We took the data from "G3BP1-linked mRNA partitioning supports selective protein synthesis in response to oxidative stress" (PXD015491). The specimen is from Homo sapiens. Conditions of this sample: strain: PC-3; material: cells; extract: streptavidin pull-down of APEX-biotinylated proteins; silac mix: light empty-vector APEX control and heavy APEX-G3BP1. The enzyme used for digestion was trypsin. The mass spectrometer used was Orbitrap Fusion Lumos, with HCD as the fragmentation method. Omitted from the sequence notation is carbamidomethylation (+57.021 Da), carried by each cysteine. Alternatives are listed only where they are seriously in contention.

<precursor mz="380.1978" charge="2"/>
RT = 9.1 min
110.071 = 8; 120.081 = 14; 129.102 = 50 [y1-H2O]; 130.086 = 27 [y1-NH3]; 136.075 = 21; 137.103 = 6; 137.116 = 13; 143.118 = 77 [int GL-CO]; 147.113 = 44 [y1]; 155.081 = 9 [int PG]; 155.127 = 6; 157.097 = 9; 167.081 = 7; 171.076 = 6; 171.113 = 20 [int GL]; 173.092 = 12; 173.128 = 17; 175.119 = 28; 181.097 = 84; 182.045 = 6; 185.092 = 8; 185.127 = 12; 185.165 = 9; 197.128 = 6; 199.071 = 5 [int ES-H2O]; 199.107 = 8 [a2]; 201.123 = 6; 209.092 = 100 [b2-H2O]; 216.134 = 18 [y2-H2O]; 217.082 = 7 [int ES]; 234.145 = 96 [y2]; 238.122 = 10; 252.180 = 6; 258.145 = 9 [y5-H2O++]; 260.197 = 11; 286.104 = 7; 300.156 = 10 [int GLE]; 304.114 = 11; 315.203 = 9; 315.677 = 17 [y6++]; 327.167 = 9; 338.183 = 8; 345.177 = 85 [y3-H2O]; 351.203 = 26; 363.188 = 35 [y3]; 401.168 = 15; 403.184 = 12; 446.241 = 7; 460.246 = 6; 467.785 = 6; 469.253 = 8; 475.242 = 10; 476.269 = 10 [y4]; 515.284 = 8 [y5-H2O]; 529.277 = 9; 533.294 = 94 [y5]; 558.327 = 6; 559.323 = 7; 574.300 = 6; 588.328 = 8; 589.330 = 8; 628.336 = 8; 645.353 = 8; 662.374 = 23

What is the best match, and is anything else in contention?
EPGLESK
Estimated confidence: high, 99%
Next best: none found

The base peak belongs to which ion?
m/z 209.092, ion b2-H2O, the first 2 residues (EP), charge 1+ after loss of water.